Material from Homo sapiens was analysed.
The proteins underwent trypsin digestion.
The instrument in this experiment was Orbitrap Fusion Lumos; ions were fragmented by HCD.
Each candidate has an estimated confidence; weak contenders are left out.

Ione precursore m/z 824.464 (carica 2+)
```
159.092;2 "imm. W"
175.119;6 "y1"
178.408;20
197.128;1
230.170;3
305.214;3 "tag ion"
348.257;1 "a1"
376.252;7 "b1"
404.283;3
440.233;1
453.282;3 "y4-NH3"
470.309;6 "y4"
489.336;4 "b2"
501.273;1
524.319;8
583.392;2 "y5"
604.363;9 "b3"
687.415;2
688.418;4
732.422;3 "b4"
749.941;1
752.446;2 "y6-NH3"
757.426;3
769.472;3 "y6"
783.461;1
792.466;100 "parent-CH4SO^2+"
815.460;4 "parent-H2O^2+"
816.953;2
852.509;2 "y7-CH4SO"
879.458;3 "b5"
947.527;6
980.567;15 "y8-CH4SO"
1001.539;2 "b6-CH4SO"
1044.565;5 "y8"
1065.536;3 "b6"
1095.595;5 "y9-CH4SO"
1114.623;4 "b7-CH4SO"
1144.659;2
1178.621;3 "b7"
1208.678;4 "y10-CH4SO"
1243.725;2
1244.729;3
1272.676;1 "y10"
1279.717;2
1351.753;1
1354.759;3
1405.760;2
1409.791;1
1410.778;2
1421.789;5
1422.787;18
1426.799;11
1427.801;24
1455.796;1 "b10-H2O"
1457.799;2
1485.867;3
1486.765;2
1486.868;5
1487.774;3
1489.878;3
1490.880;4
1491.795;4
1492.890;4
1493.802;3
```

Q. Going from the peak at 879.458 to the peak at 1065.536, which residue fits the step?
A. The spacing comes out at 186.078. That corresponds to tryptophan (W), residue mass 186.079.

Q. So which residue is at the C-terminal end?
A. Arginine, symbol R.

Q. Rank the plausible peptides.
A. (+304.21)-AIDQM(+15.99)WLPVVR [0.99]